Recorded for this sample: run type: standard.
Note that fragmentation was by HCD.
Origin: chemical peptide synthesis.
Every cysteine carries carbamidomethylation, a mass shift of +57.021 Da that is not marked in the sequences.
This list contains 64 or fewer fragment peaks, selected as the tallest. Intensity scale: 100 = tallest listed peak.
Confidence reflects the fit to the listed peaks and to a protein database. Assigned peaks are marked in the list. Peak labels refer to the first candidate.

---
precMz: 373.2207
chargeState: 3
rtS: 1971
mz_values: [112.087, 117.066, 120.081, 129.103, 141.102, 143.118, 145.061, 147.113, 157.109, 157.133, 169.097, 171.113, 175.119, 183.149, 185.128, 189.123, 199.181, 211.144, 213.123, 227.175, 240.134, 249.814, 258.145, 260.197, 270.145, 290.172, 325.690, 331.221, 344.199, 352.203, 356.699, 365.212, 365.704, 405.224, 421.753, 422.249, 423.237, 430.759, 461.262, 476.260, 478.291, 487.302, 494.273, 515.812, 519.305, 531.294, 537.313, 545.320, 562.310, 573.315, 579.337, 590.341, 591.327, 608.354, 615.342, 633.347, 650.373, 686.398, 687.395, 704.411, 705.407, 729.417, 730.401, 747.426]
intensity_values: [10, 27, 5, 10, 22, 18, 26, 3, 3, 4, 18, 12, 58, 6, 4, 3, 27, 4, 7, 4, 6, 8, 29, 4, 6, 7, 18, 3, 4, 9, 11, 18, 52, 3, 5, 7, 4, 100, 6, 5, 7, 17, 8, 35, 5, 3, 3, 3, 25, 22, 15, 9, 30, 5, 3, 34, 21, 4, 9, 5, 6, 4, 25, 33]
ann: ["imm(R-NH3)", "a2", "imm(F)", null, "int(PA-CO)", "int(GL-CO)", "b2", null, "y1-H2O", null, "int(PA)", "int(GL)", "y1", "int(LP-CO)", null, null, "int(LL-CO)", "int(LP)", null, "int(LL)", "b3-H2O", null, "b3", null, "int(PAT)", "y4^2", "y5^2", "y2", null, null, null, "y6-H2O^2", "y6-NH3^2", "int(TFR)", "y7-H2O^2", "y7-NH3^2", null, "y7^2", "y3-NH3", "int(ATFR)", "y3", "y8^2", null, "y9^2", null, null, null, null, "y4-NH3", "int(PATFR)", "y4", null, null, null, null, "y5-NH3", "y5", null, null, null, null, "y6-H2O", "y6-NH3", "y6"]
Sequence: SGLLPATFRR
Assignment confidence: 0.99
PTMs: none
Elemental formula: C50H84N16O13
Precursor mass error: -0.1 ppm
Bond coverage: 9 of 9
Measured neutral mass: 1116.640 Da
Order not shown by the fragments: none